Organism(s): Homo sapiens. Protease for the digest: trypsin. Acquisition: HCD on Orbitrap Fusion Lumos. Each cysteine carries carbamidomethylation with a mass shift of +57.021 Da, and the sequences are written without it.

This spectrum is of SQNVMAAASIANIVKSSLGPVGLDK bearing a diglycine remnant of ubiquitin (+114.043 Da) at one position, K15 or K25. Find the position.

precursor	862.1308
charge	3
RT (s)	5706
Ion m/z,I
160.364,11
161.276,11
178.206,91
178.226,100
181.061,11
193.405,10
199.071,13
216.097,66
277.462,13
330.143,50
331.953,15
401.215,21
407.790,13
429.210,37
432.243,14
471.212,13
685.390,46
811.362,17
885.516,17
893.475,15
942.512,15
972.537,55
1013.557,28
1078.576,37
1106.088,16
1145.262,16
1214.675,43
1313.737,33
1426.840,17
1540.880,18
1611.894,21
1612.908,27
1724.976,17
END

K15 is the site: SQNVMAAASIANIVK[+114.0429]SSLGPVGLDK. Judged by y7 at 685.390, y9 at 885.516 and y10 at 972.537, the fit is to K15 and not to K25.

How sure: almost certain, 99%
Explained peaks:
b2 216.097
y10 972.537
b3 330.143
y7 685.390
y11 1214.675
y21²⁺ 1078.576
b4 429.210
y12 1313.737
y15+i 1612.908
a4 401.215
y15 1611.894
y14 1540.880
y9 885.516
y13 1426.840
y16 1724.976
y4 432.243
b2-NH3 199.071